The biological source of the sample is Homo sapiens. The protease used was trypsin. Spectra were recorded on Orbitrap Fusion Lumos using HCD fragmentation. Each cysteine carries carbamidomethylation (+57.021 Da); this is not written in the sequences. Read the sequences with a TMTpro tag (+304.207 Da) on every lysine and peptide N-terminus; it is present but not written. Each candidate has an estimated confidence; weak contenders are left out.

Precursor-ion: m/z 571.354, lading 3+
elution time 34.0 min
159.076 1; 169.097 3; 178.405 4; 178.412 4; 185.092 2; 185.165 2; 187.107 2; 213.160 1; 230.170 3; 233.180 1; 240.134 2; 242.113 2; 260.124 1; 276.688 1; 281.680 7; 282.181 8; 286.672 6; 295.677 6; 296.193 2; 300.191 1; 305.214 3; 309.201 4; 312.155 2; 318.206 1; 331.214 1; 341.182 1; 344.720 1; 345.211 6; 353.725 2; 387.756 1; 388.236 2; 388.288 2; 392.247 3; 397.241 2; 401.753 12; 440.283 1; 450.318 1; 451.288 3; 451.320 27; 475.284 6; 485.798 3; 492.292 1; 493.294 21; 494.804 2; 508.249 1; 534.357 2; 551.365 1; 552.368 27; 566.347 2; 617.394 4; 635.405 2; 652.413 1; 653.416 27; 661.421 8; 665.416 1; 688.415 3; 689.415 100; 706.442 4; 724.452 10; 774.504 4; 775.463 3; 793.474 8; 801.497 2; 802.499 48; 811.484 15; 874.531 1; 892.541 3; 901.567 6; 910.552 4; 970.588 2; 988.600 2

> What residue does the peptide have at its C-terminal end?
K, lysine.

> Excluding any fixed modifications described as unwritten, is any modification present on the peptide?
No modifications to list.

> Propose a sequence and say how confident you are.
STPVIVSATTK (prob. 99%)

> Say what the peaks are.
int(SA) at 159.076 | int(VS-18) at 169.097 | int(VI-28) at 185.165 | int(VS) at 187.107 | int(VI) at 213.160 | int(SAT-18) at 242.113 | int(SAT) at 260.124 | y(2)(2+) at 276.688 | int(IVS-18) at 282.181 | int(IVS) at 300.191 | whole tag at 305.214 | y(3)-18(2+) at 318.206 | y(4)-18(2+) at 353.725 | b(1) at 392.247 | y(5)-18(2+) at 397.241 | y(1) at 451.320 | b(2)-18 at 475.284 | b(2) at 493.294 | y(2)-18 at 534.357 | y(2) at 552.368 | y(3)-18 at 635.405 | y(3) at 653.416 | a(4) at 661.421 | b(4) at 689.415 | y(4)-18 at 706.442 | y(4) at 724.452 | a(5) at 774.504 | y(5)-18 at 793.474 | b(5) at 802.499 | y(5) at 811.484 | y(6)-18 at 892.541 | b(6) at 901.567 | y(6) at 910.552 | b(7)-18 at 970.588 | b(7) at 988.600

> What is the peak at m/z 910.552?
m/z 910.552 is due to y(6), that is, the last 6 residues (VSATTK), charge 1+.